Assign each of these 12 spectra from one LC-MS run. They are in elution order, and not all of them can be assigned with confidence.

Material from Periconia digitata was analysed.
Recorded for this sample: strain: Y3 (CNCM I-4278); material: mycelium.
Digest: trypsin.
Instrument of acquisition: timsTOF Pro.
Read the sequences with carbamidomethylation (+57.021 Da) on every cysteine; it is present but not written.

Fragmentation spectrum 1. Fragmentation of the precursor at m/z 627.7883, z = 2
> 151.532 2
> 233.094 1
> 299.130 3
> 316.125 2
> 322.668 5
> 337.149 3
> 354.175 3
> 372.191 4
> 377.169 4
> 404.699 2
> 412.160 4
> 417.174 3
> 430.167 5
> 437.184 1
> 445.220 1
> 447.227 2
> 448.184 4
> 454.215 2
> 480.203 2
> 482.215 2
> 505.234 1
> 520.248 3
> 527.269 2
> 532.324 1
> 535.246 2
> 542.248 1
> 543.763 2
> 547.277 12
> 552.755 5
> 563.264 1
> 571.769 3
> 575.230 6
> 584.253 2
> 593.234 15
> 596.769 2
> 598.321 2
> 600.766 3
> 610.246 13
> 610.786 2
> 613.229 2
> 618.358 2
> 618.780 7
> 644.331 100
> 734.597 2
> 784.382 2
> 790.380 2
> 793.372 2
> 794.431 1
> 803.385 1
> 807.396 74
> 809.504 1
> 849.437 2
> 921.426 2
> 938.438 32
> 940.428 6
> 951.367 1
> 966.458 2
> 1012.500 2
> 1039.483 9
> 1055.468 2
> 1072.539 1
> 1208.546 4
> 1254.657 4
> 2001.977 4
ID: GGTTMYPGISDR [probable]
Matched peaks:
644.331  y6
807.396  y7
938.438  y8
593.234  b6-H2O
547.277  y5
1039.483  y9
618.780  parent-H2O²⁺
430.167  b5-H2O
322.668  y6²⁺
448.184  b5
299.130  b4-H2O
520.248  y9²⁺
790.380  y7-NH3
921.426  y8-NH3
233.094  TM internal

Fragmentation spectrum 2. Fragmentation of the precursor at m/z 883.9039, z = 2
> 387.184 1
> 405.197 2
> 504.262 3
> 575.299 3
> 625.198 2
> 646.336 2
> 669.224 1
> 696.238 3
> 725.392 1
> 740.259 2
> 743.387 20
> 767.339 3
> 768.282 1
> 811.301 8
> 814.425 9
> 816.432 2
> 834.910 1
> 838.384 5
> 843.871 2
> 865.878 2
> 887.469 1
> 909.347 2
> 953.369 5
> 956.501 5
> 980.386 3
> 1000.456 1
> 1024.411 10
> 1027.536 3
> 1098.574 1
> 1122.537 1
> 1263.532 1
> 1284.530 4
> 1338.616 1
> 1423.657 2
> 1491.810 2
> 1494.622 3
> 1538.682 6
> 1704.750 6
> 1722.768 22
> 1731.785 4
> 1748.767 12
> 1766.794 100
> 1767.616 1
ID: VEAETDAAAAAPAAVEEK, carrying an aluminium ion in place of three protons (+23.958 Da) at an undetermined site [probable]
Matched peaks:
1766.794  parent
743.387  y7
1024.411  b11
814.425  y8
811.301  b8
1538.682  y16
953.369  b10
956.501  y10
504.262  y4
1027.536  y11
575.299  y5
740.259  b7
405.197  y3
646.336  y6
1263.532  b14
1338.616  y14
387.184  y3-H2O
1098.574  y12
669.224  b6

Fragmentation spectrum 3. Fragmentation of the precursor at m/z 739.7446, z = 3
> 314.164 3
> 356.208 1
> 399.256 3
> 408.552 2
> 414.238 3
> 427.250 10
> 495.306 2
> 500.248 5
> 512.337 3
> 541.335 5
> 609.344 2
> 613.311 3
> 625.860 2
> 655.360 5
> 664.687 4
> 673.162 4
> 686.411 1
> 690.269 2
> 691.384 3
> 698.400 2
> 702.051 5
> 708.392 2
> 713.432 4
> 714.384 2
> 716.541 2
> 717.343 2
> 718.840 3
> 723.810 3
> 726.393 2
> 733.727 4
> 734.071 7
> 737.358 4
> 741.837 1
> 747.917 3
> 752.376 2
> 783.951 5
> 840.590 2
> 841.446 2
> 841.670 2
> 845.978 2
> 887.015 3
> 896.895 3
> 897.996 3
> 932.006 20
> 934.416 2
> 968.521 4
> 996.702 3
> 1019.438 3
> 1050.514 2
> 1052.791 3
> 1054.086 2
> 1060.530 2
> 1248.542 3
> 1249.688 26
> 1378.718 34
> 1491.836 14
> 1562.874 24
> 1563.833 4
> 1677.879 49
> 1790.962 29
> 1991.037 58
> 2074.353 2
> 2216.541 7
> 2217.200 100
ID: LLEAIDAIEPPSRPSDKPLR [probable]
Matched peaks:
2217.200  parent
1991.037  y18
1677.879  y15
1378.718  y12
1790.962  y16
1249.688  y11
1562.874  y14
1491.836  y13
427.250  b4
734.071  parent-NH3³⁺
655.360  b6
968.521  b9
733.727  parent-H2O³⁺
399.256  a4
698.400  a7
726.393  b7
708.392  b7-H2O
356.208  b3

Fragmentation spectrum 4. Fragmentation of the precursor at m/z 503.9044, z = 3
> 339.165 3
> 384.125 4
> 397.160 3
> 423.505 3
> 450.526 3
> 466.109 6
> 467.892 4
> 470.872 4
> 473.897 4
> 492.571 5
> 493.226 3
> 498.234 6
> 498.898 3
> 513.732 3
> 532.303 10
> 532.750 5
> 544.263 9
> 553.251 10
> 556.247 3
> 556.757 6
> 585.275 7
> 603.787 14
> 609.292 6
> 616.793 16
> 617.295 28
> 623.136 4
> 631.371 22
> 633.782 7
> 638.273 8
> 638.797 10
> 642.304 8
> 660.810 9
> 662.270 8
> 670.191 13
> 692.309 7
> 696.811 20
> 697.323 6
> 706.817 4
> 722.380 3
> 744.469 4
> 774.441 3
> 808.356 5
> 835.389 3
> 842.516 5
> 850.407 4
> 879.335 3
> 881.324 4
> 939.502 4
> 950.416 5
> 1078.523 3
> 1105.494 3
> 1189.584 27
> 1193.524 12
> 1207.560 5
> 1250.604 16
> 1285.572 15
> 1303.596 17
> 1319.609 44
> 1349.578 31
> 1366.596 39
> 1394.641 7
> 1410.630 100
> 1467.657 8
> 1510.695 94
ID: not identified

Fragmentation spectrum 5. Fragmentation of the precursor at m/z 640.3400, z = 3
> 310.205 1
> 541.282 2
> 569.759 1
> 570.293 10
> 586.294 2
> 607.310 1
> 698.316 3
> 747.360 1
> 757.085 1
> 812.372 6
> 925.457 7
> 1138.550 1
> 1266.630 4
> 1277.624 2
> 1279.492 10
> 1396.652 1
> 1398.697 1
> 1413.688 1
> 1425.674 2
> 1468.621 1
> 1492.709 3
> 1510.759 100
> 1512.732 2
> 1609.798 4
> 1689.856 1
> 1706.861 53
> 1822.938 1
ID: VLPVPFQNVLNGGSHAGGR [probable]
Matched peaks:
1510.759  y15
1706.861  y17
925.457  y10
812.372  y9
1266.630  y13
1609.798  y16
698.316  y8
1492.709  y15-H2O
586.294  PFQNV internal
1689.856  y17-NH3
1413.688  y14
1138.550  y12
1396.652  y14-NH3
310.205  b3
747.360  y15-NH3²⁺

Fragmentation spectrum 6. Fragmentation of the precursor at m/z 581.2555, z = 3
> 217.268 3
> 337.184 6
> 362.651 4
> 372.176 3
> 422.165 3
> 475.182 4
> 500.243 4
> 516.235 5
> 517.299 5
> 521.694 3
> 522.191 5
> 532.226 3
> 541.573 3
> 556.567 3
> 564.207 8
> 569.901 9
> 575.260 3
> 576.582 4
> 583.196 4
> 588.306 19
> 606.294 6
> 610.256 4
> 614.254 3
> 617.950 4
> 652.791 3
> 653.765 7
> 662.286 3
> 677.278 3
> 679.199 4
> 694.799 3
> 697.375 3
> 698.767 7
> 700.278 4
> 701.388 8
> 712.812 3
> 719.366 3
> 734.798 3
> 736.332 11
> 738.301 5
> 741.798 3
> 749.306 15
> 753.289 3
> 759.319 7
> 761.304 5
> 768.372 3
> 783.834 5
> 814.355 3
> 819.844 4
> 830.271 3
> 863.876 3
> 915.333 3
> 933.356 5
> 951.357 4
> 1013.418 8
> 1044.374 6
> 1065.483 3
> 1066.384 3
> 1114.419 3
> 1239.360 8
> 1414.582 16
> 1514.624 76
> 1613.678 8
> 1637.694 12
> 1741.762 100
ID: NITWIAECIAQNQK plus an iron(III) ion in place of three protons (+52.911 Da), site not determined [probable]
Matched peaks:
1514.624  y12
588.306  y5
749.306  y12-NH3²⁺
701.388  y6
698.767  y11-NH3²⁺
522.191  y8²⁺
500.243  y4-NH3
1114.419  y9
575.260  parent-H2O³⁺
814.355  y13²⁺
614.254  y10²⁺

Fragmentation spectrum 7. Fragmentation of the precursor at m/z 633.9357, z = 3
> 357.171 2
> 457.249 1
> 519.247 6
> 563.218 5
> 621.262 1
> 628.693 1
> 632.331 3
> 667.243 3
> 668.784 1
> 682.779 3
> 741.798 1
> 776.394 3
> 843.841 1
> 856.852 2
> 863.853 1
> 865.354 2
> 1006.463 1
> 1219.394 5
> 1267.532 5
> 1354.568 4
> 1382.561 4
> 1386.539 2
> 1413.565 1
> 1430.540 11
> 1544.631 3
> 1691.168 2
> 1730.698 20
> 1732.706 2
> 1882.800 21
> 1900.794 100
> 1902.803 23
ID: GIDALVICGGDGSLTGADR, carrying an iron(III) ion in place of three protons (+52.911 Da) at an undetermined site [possible]
Matched peaks:
1430.540  y14
519.247  y5
776.394  y8
632.331  y6
856.852  y17-NH3²⁺
865.354  y17²⁺
357.171  b4

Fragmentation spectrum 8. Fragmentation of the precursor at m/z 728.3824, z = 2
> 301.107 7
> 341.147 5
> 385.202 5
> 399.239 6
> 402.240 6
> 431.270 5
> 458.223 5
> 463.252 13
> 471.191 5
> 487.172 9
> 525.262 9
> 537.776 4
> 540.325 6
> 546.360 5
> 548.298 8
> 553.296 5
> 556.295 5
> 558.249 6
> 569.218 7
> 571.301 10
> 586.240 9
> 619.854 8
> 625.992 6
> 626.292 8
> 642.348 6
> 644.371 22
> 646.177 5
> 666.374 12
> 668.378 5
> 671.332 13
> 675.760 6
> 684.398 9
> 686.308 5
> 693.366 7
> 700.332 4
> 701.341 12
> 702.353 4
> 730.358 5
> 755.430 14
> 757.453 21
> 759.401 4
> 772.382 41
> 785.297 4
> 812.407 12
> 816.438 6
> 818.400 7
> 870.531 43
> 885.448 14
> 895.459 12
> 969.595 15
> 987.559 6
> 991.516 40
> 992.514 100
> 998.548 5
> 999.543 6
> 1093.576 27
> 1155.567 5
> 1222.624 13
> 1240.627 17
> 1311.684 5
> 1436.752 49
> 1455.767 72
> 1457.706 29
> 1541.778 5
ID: ADN[Deamidated]GQVILLENLR [likely]
Matched peaks:
1455.767  parent
870.531  y7
644.371  y5
757.453  y6
969.595  y8
812.407  b8
586.240  b6
487.172  b5
569.218  b6-NH3
402.240  y3
558.249  a6
540.325  y9-H2O²⁺

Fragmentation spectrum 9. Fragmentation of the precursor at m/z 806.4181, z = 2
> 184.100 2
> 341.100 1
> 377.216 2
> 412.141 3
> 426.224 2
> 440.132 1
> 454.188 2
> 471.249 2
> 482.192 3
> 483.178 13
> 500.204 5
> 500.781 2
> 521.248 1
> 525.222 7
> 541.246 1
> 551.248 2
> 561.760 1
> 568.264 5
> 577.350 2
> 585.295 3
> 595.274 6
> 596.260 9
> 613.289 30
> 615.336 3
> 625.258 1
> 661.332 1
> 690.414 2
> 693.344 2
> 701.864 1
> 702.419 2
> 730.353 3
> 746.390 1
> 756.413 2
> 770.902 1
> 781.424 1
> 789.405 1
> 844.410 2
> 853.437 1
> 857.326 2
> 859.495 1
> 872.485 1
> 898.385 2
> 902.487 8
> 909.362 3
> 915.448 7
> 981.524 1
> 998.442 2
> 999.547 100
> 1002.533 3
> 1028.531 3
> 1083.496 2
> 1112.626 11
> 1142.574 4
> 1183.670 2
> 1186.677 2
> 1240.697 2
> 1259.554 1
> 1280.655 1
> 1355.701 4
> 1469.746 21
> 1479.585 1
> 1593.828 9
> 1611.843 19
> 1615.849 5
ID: AANN[Deamidated]GALPPDLSLMVK [probable]; alternatively AAN[Deamidated]NGALPPDLSLMVK [unlikely]
Matched peaks, assuming the first:
999.547  y9
613.289  b7
1469.746  y14
483.178  b6-NH3
1112.626  y10
596.260  b7-NH3
902.487  y8
595.274  b7-H2O
500.204  b6
1355.701  y13
585.295  a7
482.192  b6-H2O
412.141  b5-NH3
690.414  y6
1183.670  y11
377.216  y3
1240.697  y12
981.524  y9-H2O
770.902  y15²⁺

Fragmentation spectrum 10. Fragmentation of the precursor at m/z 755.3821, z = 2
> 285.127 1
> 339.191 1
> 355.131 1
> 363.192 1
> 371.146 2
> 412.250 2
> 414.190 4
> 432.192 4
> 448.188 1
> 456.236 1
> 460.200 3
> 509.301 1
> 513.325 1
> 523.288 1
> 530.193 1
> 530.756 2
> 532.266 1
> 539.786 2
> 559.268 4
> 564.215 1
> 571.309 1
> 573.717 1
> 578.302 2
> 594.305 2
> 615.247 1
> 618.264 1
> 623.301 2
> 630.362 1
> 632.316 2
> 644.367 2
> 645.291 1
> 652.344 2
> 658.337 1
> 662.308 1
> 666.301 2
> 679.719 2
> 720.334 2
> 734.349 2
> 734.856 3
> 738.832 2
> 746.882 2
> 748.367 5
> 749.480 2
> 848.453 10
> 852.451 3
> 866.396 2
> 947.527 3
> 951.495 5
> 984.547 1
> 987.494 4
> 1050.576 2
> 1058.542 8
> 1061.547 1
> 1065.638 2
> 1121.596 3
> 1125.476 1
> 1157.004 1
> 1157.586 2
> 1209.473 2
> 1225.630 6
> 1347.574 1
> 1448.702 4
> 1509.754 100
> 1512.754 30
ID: HFFMVGFAPLTSR [probable]
Matched peaks:
1509.754  parent
848.453  y8
1225.630  y11
414.190  b3-H2O
947.527  y9
644.367  y6
539.786  y10²⁺
866.396  b7
662.308  b5
363.192  y3
1061.547  y10-NH3

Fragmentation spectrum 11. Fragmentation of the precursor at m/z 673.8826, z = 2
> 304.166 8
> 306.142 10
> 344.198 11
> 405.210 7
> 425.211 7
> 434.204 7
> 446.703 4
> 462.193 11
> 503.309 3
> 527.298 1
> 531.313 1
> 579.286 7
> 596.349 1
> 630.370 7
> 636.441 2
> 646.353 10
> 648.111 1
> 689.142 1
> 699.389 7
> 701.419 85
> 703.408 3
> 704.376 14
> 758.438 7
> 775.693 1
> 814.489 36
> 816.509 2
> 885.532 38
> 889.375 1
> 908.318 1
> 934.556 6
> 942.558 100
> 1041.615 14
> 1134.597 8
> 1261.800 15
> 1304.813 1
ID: SAFVGAIAVGDLVK [confident]
Matched peaks:
942.558  y10
701.419  y7
885.532  y9
814.489  y8
1041.615  y11
646.353  b7
306.142  b3
630.370  y6
699.389  b8-H2O
405.210  b4
531.313  y5

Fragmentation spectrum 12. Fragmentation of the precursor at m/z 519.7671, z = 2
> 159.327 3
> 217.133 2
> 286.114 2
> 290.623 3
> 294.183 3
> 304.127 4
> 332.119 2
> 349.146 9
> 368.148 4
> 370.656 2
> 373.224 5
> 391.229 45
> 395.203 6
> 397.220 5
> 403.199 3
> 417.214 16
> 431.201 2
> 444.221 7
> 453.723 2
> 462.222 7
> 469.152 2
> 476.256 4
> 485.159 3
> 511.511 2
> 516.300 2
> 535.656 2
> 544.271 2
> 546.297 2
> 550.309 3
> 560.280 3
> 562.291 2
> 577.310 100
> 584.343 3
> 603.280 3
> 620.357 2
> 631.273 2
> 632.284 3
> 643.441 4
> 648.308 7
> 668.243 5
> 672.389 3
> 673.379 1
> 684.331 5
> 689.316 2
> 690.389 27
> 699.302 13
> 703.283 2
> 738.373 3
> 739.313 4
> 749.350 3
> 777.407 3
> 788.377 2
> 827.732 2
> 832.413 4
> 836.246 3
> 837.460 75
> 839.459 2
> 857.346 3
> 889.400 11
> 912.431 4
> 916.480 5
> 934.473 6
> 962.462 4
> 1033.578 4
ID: SNFLWPFK [confident]
Matched peaks:
577.310  y4
837.460  y6
391.229  y3
690.389  y5
349.146  b3
648.308  b5
444.221  b4-H2O
462.222  b4
934.473  y7-NH3
397.220  LWP internal
476.256  y7²⁺
294.183  y2
560.280  y4-NH3
332.119  b3-NH3
631.273  b5-NH3
431.201  WPF internal
673.379  y5-NH3